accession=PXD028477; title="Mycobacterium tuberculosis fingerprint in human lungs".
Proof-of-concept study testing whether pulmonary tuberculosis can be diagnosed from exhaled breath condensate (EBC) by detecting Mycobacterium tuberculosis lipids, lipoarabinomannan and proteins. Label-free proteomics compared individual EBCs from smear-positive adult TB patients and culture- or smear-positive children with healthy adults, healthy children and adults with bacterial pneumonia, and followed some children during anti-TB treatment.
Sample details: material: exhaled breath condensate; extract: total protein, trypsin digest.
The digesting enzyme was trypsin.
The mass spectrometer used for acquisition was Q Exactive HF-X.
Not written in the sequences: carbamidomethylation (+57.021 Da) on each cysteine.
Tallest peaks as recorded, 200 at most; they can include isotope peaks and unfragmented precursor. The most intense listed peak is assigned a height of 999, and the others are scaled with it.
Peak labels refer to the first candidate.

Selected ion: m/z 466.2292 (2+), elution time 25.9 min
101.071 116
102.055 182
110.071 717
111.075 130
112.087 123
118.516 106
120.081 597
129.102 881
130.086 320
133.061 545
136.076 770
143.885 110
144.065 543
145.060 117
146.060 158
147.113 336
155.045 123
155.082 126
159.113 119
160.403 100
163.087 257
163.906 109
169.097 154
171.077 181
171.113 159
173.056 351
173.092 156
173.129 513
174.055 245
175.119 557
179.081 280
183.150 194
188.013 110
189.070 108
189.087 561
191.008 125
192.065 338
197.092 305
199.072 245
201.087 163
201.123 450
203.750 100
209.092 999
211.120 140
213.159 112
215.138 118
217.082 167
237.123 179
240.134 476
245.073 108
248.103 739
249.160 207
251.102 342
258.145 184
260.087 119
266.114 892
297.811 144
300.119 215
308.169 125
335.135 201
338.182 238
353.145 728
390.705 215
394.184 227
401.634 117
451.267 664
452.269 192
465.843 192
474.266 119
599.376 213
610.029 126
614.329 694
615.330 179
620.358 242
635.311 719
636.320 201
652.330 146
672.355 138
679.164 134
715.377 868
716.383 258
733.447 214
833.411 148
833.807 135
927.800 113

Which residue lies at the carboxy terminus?
Arginine (R).

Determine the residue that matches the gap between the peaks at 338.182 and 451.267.
The gap is 113.085, which matches leucine or isoleucine (L/I), residue mass 113.084.

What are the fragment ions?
[(175.119, "y1 +R"), (338.182, "y2 +Y"), (451.267, "y3 +L"), (614.329, "y4 +Y"), (715.377, "y5 +T"), (217.082, "b2 +DT"), (199.072, "b2-H2O"), (300.119, "b3-H2O"), (189.087, "a2"), (112.087, "immonium R-NH3"), (136.076, "immonium Y"), (452.269, "y3 isotope"), (615.330, "y4 isotope"), (716.383, "y5 isotope")]

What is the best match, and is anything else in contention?
DTTYLYR
Chance of being right: 0.98
Lower-ranked matches: none found

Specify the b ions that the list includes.
b2.

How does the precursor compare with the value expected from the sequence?
Calculation gives m/z 466.2296, hence an error of -0.9 ppm.

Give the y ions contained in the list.
y1, y2, y3, y4 and y5.

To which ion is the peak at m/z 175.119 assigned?
The peak at m/z 175.119 is y1: the last residue (R), charge 1+.